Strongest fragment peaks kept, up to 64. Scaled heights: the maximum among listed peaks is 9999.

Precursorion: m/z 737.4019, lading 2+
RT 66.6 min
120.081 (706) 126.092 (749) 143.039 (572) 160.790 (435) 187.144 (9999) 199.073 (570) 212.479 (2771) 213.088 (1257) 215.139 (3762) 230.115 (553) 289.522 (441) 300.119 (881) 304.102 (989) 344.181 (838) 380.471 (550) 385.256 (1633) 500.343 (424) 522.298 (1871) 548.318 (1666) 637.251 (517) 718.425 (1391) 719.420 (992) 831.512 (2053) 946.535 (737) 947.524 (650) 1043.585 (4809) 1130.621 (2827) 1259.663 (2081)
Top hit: TLESPDIK(+42.01)YPLR - 99%
Explained intensity: 78%
Bonds covered: 8 of 11
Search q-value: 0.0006
Observed mass: 1472.789 Da
Peptide ends: one end was not made by the enzyme
Fragment matches: 126.092 (immonium K(ac)-17); 187.144 (a2); 213.088 (internal-PD); 215.139 (b2); 300.119 (internal-SPD); 344.181 (b3); 385.256 (y3); 522.298 (y8^2); 548.318 (y4); 718.425 (y5); 831.512 (y6); 946.535 (y7); 1043.585 (y8); 1130.621 (y9); 1259.663 (y10)

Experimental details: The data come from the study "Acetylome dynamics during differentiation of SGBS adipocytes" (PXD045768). Sampled organism(s): Homo sapiens. Sample details: strain: SGBS; material: differentiating adipocytes (cells); treatment: adipogenic differentiation; extract: acetyl-lysine immunoaffinity enriched peptides. Enzyme: trypsin. Recorded on Q Exactive HF.